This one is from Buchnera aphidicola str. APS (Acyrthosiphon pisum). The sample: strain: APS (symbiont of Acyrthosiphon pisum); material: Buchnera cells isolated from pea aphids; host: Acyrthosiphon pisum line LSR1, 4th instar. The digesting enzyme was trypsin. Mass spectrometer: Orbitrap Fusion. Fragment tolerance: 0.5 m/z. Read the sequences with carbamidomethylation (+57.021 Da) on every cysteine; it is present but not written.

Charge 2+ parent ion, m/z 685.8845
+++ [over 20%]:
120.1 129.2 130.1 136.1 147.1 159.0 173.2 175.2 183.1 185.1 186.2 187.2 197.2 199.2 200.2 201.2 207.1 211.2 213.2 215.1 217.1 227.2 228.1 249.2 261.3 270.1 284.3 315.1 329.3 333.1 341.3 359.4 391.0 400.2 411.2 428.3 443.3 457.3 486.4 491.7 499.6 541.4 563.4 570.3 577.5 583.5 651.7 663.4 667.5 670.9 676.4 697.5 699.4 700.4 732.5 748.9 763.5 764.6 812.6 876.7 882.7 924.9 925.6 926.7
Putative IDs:
1. SSASIILELQPGR (high)
Formula: C59H103N17O20
Calculated mass: 1369.7565 Da
Precursor error: -1.5 ppm
Matched intensity: 29%
Cleavages seen: 9 of 12
From protein: Flagellar M-ring protein (fliF, P57175)
Protein positions: 175-187
Measured neutral mass: 1369.754 Da
Fragment ions:
mz,ion
812.6,y7
925.6,y8
329.3,y3
457.3,y4
175.2,y1
428.3,b5-H2O
333.1,b4
563.4,y10^2+
570.3,y5
926.7,y8 iso1
147.1,a2
699.4,y6
315.1,b4-H2O
541.4,b6-H2O